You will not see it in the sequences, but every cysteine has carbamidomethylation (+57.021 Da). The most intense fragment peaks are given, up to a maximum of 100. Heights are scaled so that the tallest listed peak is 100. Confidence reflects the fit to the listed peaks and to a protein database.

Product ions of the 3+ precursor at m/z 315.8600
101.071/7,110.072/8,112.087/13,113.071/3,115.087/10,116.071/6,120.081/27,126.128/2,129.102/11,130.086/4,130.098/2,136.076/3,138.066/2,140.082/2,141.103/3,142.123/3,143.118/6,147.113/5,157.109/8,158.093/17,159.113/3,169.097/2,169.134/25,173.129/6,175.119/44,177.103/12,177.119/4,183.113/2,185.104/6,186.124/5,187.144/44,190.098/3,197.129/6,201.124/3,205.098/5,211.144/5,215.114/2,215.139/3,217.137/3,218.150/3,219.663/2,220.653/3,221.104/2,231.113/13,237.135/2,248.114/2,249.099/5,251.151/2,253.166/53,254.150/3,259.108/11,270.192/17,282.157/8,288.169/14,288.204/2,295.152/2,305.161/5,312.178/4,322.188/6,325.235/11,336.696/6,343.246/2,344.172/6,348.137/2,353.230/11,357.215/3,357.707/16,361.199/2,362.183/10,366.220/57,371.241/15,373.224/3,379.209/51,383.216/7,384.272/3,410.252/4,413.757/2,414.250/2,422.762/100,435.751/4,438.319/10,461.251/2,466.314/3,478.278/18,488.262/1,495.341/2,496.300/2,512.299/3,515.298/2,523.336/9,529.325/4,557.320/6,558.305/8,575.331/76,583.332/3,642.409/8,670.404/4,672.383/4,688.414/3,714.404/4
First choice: TLRPVGFR (confident)
Formula: C43H72N14O10
Theoretical neutral mass: 944.5556 Da
Precursor error: +2.7 ppm
Intensity explained: 63%
Precursor neutral mass: 944.558 Da
Annotated peaks: 175.119: y1 | 322.188: y2 | 379.209: y3 | 478.278: y4 | 575.331: y5 | 288.169: y5²⁺ | 366.220: y6²⁺ | 422.762: y7²⁺ | 215.139: b2 | 371.241: b3 | 186.124: b3²⁺ | 157.109: y1-H2O | 158.093: y1-NH3 | 305.161: y2-NH3 | 361.199: y3-H2O | 362.183: y3-NH3 | 461.251: y4-NH3 | 558.305: y5-NH3 | 714.404: y6-NH3 | 357.707: y6-NH3²⁺ | 414.250: y7-NH3²⁺ | 197.129: b2-H2O | 353.230: b3-H2O | 177.119: b3-H2O²⁺ | 187.144: a2 | 343.246: a3 | 177.103: internal GF-CO | 205.098: internal GF | 254.150: internal PVG | 270.192: internal LR | 410.252: internal RPVG | 466.314: internal LRPV | 112.087: immonium R-NH3 | 120.081: immonium F

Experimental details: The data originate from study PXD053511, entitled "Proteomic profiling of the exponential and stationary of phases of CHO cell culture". Sample source (organism): Cricetulus griseus. Recorded for this sample: strain: CHO-K1GS (non-antibody producing); material: cell pellet; medium: CD FortiCHO with 4 mM L-glutamine; treatment: cycloheximide before harvest; dose: 100 µg/ml for 5 min; time: 96 h (exponential phase). Enzyme: trypsin. The fragmentation method was HCD, and the measurements were made on Orbitrap Eclipse.